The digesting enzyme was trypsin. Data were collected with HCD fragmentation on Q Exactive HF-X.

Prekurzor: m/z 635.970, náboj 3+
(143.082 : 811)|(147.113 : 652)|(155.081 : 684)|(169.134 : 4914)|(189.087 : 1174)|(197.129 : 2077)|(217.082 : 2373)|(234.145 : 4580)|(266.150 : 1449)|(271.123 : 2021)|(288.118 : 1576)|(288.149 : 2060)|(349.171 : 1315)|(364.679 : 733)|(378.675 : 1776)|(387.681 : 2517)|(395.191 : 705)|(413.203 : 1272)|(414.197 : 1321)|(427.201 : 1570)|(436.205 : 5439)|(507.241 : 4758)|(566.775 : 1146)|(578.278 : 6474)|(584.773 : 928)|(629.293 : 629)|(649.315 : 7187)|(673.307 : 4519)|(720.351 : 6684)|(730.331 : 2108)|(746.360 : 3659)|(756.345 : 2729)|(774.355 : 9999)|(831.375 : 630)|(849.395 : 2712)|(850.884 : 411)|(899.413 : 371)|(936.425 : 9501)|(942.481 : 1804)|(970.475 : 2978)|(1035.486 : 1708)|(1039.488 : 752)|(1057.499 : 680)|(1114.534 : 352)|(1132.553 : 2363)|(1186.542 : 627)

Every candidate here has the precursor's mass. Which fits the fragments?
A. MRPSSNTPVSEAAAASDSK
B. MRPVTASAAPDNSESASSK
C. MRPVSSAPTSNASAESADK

Option A, MRPSSNTPVSEAAAASDSK. How many b and y ions does each candidate match? 21 for A, 3 for B and 2 for C.

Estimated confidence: very strong, 99%
Annotated peaks: int. AA (143.082), y1 (147.113), int. PV-CO (169.134), int. SE-CO (189.087), int. PV (197.129), int. SE (217.082), y2 (234.145), b2-NH3 (271.123), int. SEA (288.118), b2 (288.149), y3 (349.171), b7-H2O++ (378.675), b7++ (387.681), int. PVSE (413.203), b8-H2O++ (427.201), y4 (436.205), y5 (507.241), y12++ (566.775), y6 (578.278), b11-H2O++ (584.773), b12++ (629.293), y7 (649.315), b6 (673.307), y8 (720.351), a7 (746.360), b7-H2O (756.345), b7 (774.355), y9-H2O (831.375), y9 (849.395), y10 (936.425), a9 (942.481), b9 (970.475), y11 (1035.486), b10-H2O (1039.488), b10 (1057.499), y12-H2O (1114.534), y12 (1132.553), b11 (1186.542)